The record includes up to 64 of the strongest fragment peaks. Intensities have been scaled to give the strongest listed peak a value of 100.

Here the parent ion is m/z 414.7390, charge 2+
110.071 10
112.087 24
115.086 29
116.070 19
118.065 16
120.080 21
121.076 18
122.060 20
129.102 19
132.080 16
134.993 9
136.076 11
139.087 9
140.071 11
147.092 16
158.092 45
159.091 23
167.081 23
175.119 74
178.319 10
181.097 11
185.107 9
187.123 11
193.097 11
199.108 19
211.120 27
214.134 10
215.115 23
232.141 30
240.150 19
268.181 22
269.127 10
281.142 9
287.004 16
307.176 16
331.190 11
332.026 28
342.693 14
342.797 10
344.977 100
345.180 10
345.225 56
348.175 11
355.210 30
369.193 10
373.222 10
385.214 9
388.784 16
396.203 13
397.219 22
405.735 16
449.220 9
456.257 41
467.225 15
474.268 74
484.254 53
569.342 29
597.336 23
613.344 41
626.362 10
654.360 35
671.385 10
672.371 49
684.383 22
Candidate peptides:
1) (+27.99)-VARELGR - 90%
Modified residues: formylation on the N-terminus; Molecular formula: C34H61N13O11; Calculated monoisotopic mass: 827.4614 Da; Mass error: +2.5 ppm; Explained intensity: 49%; Bond coverage: 5 of 6; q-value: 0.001; Organism: Homo sapiens; Precursor neutral mass: 827.463 Da
Peak assignments:
- imm. R-NH3, 112.087
- y1-NH3+, 158.092
- y1+, 175.119
- b2-H2O+, 181.097
- b2+, 199.108
- y2-NH3+, 215.115
- y2+, 232.141
- y5-NH3++, 307.176
- y6-NH3++, 342.693
- y3+, 345.225
- b3+, 355.210
- precursor-H2O++, 405.735
- y4-H2O+, 456.257
- b4-NH3+, 467.225
- y4+, 474.268
- b4+, 484.254
- a5+, 569.342
- b5+, 597.336
- y5-NH3+, 613.344
- a6+, 626.362
- b6+, 654.360
- y6-NH3+, 684.383

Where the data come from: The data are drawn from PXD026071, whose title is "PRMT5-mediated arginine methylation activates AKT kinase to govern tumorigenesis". Species: Homo sapiens. Sample conditions: strain: HEK293T; material: cells; genotype: HA-AKT1 overexpression; time: 48 h post transfection; extract: HA immunoprecipitation, AKT1 gel band. The peptides come from proteins digested with trypsin. For these measurements the instrument was Orbitrap Fusion Lumos and fragmentation was done by HCD.